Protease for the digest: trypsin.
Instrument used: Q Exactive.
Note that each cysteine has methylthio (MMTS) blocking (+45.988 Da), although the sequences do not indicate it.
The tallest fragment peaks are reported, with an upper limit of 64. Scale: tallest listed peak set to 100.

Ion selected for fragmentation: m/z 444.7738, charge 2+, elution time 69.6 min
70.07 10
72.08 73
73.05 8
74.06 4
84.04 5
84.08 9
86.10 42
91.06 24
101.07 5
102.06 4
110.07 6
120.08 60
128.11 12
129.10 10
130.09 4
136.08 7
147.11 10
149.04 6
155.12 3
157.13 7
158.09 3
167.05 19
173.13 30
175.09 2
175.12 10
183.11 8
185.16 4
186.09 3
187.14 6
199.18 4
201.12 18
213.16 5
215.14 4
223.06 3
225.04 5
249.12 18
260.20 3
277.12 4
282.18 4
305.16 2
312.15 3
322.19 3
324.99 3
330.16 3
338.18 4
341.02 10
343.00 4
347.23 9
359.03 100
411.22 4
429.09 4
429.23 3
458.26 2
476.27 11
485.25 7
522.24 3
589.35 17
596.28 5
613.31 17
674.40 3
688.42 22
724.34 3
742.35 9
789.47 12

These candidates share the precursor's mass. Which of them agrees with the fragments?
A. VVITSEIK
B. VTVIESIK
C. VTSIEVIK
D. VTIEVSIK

Candidate B: VTVIESIK. For the b and y ions, the match counts are 4 for A, 8 for B, 5 for C and 6 for D.

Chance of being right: 99%
Fragment matches:
immonium V: 72.08
immonium T: 74.06
immonium E-18: 84.04
immonium K-17: 84.08
immonium L/I: 86.10
immonium E: 102.06
y_1-18: 129.10
y_1-17: 130.09
y_1: 147.11
a_2: 173.13
b_2-18: 183.11
b_2: 201.12
y_2: 260.20
b_3-18: 282.18
internal IES-18: 312.15
internal IES: 330.16
y_3: 347.23
internal VIES: 429.23
y_4-18: 458.26
y_4: 476.27
y_5: 589.35
y_6: 688.42
y_7: 789.47